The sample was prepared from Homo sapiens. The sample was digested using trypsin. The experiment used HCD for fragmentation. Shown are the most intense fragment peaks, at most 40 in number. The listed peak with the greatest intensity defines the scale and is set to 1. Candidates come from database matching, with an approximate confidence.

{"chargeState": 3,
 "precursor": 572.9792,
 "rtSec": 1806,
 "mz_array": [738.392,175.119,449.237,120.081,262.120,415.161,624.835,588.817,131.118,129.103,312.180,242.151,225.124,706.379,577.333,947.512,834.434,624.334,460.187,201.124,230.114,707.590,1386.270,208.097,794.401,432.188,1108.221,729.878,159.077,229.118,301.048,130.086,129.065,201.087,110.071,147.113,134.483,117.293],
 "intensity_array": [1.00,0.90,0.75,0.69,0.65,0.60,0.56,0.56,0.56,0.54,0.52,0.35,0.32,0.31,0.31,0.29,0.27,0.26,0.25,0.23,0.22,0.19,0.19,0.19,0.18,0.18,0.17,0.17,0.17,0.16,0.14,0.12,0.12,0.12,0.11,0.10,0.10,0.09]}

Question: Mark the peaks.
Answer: y1 = 175.119, y2 = 312.180, y3 = 449.237, y3²⁺ = 225.124, y4 = 577.333, y5 = 706.379, y6 = 834.434, y7 = 947.512, y9²⁺ = 588.817, y10²⁺ = 624.334, y12²⁺ = 738.392, b2 = 242.151, y12-NH3²⁺ = 729.878, int(DL-CO) = 201.124, int(DL) = 229.118, int(TQ) = 230.114, Imm-H = 110.071

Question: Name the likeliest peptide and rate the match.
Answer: LQDLATQLQEKHHR
ID confidence: 0.99

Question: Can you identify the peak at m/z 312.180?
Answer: The signal at m/z 312.180 corresponds to y2, namely the last 2 residues (HR), charge 1+.